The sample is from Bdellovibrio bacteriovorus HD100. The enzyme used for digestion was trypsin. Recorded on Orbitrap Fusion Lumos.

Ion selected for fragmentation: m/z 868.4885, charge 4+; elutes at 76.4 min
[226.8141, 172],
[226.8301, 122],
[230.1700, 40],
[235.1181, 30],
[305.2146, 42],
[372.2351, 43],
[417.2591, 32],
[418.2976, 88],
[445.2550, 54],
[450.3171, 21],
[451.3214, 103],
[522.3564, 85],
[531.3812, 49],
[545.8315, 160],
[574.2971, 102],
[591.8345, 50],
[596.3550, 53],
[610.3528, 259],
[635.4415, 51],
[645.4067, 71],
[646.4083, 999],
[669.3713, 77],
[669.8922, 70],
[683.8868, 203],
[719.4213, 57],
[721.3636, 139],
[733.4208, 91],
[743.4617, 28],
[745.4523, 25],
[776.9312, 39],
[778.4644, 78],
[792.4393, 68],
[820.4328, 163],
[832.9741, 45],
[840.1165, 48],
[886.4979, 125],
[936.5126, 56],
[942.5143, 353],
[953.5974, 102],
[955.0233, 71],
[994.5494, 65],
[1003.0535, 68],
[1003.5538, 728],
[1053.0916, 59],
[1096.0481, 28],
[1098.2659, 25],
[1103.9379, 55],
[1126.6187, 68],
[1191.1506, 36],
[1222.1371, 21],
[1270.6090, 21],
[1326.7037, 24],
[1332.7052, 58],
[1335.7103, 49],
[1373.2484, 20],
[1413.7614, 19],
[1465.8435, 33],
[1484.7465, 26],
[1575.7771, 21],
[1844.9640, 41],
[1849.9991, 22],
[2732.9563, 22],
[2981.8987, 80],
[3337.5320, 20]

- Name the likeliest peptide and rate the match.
  1. (tmtpro)-LLDPPLHEFVPHTDEETK(tmtpro)ELAK(tmtpro)	99%

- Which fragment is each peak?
  451.3214 -> y1 | 522.3564 -> y2 | 635.4415 -> y3 | 778.4644 -> y8++ | 886.4979 -> y10++ | 955.0233 -> y11++ | 1003.5538 -> y12++ | 669.3713 -> y12+++ | 1053.0916 -> y13++ | 1126.6187 -> y14++ | 1191.1506 -> y15++ | 840.1165 -> y16+++ | 942.5143 -> y19+++ | 418.2976 -> b1 | 531.3812 -> b2 | 646.4083 -> b3 | 743.4617 -> b4 | 953.5974 -> b6 | 545.8315 -> b7++ | 610.3528 -> b8++ | 683.8868 -> b9++ | 1465.8435 -> b10 | 733.4208 -> b10++ | 994.5494 -> y12-H2O++ | 235.1181 -> internal PH | 445.2550 -> internal PPLH | 574.2971 -> internal PPLHE | 721.3636 -> internal PPLHEF | 792.4393 -> internal EETK(tmtpro) | 305.2146 -> whole tag

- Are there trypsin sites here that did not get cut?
  The sequence shows 1: after K18.

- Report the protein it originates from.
  Pyruvate, phosphate dikinase (ppdK, Q6MNT6), residues 645 to 666.

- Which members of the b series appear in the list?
  b1, b2, b3, b4, b6, b7, b8, b9 and b10.

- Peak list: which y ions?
  y1, y2, y3, y8, y10, y11, y12, y13, y14, y15, y16 and y19.